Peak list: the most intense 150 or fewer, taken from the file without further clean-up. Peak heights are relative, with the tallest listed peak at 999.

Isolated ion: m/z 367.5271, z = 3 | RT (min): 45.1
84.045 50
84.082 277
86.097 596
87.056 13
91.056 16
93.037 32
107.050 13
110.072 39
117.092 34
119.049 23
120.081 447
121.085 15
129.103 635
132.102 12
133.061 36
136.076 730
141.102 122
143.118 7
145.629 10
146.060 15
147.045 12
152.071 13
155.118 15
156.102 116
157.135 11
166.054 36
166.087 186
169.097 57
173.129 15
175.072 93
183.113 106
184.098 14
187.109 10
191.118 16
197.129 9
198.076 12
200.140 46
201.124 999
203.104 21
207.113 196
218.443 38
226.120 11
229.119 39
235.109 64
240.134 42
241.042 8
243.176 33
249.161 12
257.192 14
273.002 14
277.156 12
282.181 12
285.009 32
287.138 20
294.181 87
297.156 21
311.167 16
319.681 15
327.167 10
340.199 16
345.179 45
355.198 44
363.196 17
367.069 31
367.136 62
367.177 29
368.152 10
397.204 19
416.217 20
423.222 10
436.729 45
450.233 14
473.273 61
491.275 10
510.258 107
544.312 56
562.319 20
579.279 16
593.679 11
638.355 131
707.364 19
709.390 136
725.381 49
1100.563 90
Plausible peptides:
- DIYAKSEKF | confident, 99%
Mods: none; Elemental formula: C51H77N11O16; Monoisotopic mass: 1099.5550 Da; Explained intensity: 67%; Precursor neutral mass: 1099.559 Da; Residues the ladder does not order: D1-I2
Peak labels:
166.087: y_1 +F
294.181: y_2 +K
423.222: y_3 +E
510.258: y_4 +S
638.355: y_5 +K
319.681: y_5^2
709.390: y_6 +A
355.198: y_6^2
436.729: y_7^2 +Y
229.119: b_2 +DI
277.156: y_2-NH3
311.167: y_5-NH3^2
201.124: a_2
1100.563: precursor
200.140: internal-AK
207.113: internal-YA-CO
235.109: internal-YA
327.167: internal-KSE-H2O
345.179: internal-KSE
416.217: internal-AKSE
450.233: internal-YAKS
473.273: internal-KSEK
84.045: imm(E-H2O)
84.082: imm(K-NH3)
86.097: imm(L/I)
120.081: imm(F)
136.076: imm(Y)
121.085: imm(F)+i

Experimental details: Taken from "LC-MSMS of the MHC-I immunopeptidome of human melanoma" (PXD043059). Material from Homo sapiens was analysed. Sample details: extract: MHC class I immunoprecipitated peptides. Measurement was carried out with no protease digestion. The spectra were recorded on orbitrap.